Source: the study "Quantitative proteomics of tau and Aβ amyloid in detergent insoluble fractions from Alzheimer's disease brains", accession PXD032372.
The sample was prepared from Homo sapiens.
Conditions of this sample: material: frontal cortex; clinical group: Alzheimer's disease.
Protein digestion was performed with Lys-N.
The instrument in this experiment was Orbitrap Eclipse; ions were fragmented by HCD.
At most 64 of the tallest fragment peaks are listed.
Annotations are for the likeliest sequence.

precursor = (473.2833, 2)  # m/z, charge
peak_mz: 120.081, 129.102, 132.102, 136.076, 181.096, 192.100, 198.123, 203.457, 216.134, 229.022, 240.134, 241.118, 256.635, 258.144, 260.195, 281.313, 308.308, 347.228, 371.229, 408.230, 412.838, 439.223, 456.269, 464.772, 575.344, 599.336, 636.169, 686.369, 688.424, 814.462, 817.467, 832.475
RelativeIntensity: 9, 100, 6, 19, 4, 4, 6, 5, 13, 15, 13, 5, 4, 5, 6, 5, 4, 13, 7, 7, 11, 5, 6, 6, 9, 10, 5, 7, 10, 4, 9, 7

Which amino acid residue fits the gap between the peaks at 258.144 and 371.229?
The gap equals 113.085 and corresponds to leucine or isoleucine (L/I), which has a residue mass of 113.084.

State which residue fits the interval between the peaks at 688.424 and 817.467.
The gap amounts to 129.043; the matching residue is glutamate (E) at residue mass 129.043.

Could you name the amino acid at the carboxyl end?
Leucine or isoleucine (L/I).

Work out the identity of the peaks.
132.102 → y1
260.195 → y2
347.228 → y3
575.344 → y5
688.424 → y6
817.467 → y7
258.144 → b2
371.229 → b3
599.336 → b5
686.369 → b6
814.462 → b7
240.134 → b2-H2O
241.118 → b2-NH3
464.772 → parent-NH3^2+

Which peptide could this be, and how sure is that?
KEILDSKI
Conf.: near certain, 99%
Competing matches: nothing close

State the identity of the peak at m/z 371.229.
The ion observed at m/z 371.229 is b3. It represents the first 3 residues (KEI), charge 1+.

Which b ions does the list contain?
b2, b3, b5, b6 and b7.

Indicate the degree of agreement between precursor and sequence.
Referenced to the computed m/z of 473.2844, the error is -2.3 ppm.